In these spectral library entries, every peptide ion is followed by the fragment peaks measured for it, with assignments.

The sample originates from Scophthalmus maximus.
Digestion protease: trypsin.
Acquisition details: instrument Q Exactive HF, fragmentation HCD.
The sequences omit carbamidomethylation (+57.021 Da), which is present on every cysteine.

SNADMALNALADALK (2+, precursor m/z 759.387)
110.071 42%
120.081 50%
129.102 30% (y1-H2O)
133.043 15%
136.076 38%
143.118 27%
147.113 31% (y1)
157.062 13%
159.091 27%
173.129 14%
175.120 20%
186.088 9% (int. NA)
187.144 71%
201.124 13%
202.082 100% (b2)
215.140 16%
225.965 15%
228.099 14%
228.136 13% (int. LN)
249.160 10%
256.093 15% (b3-NH3)
273.118 29% (b3)
299.136 10%
331.235 13% (y3)
370.136 9% (b4-H2O)
371.120 24% (b4-NH3)
388.146 41% (b4)
435.195 10%
435.698 17%
443.191 19%
446.261 15% (y4)
456.174 11%
499.715 52%
500.216 89%
517.299 31% (y5)
519.187 11% (b5)
551.740 9%
565.238 14%
565.736 52%
573.201 12% (b6-NH3)
590.225 18% (b6)
622.282 11%
630.385 29% (y6)
652.335 9%
687.303 11%
701.421 31% (y7)
708.380 10%
721.324 10%
743.446 28%
750.358 15%
750.882 11% (parent-NH3++)
815.465 83% (y8)
842.510 13%
928.546 89% (y9)
940.858 11%
941.187 21%
941.521 22%
966.462 13%
999.593 87% (y10)
1128.644 14%
1129.663 25%
1130.640 50% (y11)
1245.651 49% (y12)
1316.692 29% (y13)
Conf.: 99%